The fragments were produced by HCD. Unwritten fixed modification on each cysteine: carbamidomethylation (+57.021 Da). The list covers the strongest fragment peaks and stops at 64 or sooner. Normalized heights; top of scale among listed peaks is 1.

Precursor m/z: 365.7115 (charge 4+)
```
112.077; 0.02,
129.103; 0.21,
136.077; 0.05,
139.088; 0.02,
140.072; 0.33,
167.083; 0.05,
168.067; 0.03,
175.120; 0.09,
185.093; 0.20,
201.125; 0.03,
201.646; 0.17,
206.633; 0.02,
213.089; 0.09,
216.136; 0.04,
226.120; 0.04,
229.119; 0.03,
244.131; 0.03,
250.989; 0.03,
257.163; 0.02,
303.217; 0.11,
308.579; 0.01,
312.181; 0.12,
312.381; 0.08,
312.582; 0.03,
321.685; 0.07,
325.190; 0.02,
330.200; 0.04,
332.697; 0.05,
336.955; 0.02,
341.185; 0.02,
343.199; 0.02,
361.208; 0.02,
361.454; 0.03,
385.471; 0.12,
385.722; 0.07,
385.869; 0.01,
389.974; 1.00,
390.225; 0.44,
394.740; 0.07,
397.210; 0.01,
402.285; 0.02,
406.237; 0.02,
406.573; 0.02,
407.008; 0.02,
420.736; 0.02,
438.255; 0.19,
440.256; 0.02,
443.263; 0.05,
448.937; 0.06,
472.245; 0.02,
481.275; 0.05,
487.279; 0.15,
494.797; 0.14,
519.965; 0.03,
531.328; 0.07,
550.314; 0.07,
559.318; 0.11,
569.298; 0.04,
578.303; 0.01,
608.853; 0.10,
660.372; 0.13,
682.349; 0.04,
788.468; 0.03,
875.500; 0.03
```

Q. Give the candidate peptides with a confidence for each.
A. DKVELSKEEVKR
Confidence in the match: firm

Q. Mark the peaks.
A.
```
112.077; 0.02 unknown,
129.103; 0.21 unknown,
136.077; 0.05 unknown,
139.088; 0.02 unknown,
140.072; 0.33 unknown,
167.083; 0.05 unknown,
168.067; 0.03 unknown,
175.120; 0.09 y1,
185.093; 0.20 unknown,
201.125; 0.03 unknown,
201.646; 0.17 y3++,
206.633; 0.02 unknown,
213.089; 0.09 unknown,
216.136; 0.04 a2,
226.120; 0.04 b2-H2O,
229.119; 0.03 unknown,
244.131; 0.03 b2,
250.989; 0.03 unknown,
257.163; 0.02 y4-H2O++,
303.217; 0.11 y2,
308.579; 0.01 unknown,
312.181; 0.12 unknown,
312.381; 0.08 unknown,
312.582; 0.03 unknown,
321.685; 0.07 y5-H2O++,
325.190; 0.02 b3-H2O,
330.200; 0.04 y8+++,
332.697; 0.05 unknown,
336.955; 0.02 y11++++,
341.185; 0.02 unknown,
343.199; 0.02 b3,
361.208; 0.02 precursor-H2O++++,
361.454; 0.03 precursor-NH3++++,
385.471; 0.12 unknown,
385.722; 0.07 unknown,
385.869; 0.01 unknown,
389.974; 1.00 unknown,
390.225; 0.44 unknown,
394.740; 0.07 y6++,
397.210; 0.01 unknown,
402.285; 0.02 y3,
406.237; 0.02 y10+++,
406.573; 0.02 y10+++ 13C,
407.008; 0.02 unknown,
420.736; 0.02 unknown,
438.255; 0.19 y7++,
440.256; 0.02 unknown,
443.263; 0.05 unknown,
448.937; 0.06 y11+++,
472.245; 0.02 b4,
481.275; 0.05 unknown,
487.279; 0.15 precursor+++,
494.797; 0.14 y8++,
519.965; 0.03 unknown,
531.328; 0.07 y4,
550.314; 0.07 y9-H2O++,
559.318; 0.11 y9++,
569.298; 0.04 unknown,
578.303; 0.01 unknown,
608.853; 0.10 y10++,
660.372; 0.13 y5,
682.349; 0.04 unknown,
788.468; 0.03 y6,
875.500; 0.03 y7
```